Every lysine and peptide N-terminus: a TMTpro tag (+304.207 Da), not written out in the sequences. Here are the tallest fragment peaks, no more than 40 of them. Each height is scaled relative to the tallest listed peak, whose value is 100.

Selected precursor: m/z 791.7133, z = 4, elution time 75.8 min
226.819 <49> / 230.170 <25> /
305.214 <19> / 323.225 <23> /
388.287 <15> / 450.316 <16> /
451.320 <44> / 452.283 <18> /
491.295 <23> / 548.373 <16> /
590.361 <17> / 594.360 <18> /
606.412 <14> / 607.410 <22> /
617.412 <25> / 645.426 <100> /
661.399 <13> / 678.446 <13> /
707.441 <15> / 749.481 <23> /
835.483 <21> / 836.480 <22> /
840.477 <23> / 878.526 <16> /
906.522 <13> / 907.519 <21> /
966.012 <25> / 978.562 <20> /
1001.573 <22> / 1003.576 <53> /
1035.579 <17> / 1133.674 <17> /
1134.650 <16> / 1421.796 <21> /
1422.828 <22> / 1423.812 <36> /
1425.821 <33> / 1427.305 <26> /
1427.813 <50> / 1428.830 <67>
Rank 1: WVAMGEEYKLDGVKPPK [probable]
Formula: C122[13C]28H239N25[15N]8O37S
Calculated monoisotopic mass: 3162.8258 Da
Precursor mass error: -0.5 ppm
Share of listed intensity explained: 29%
Measured neutral mass: 3162.824 Da
What each peak is: 305.214 = cleaved tag; 451.320 = y1; 491.295 = b1; 548.373 = y2; 590.361 = b2; 617.412 = y6 2+; 645.426 = y3; 661.399 = b3; 840.477 = b14 3+; 966.012 = b11 2+

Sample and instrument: The digestion used trypsin. Which instrument? Orbitrap Fusion Lumos.